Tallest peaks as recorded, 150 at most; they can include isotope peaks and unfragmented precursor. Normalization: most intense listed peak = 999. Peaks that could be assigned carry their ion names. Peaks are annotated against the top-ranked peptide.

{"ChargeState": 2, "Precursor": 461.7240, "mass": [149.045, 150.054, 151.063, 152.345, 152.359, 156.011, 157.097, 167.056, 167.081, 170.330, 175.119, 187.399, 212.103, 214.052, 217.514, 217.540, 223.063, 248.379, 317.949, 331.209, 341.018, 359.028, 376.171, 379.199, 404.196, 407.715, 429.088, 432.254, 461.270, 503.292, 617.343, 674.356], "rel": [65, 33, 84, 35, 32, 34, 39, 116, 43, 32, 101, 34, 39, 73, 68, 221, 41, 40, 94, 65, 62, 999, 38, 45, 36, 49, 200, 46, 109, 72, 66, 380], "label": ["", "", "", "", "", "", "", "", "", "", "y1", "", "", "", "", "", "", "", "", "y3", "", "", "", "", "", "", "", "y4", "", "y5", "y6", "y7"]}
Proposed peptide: TM[+15.9949]GNATVGR
Reliability: very high
Lower-ranked matches: none close
Error: -0.4 ppm
Backbone bonds with an ion: 6 of 8
From protein: Lamina-associated polypeptide 2, isoform alpha (TMPO, P42166)
Specificity: one end was not made by the enzyme

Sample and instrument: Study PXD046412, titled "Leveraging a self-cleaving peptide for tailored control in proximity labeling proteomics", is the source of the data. Species: Homo sapiens. Digestion protease: trypsin. The peptides were measured on Q Exactive HF. Fragments with a clear isotope pattern were recalculated as singly charged ions.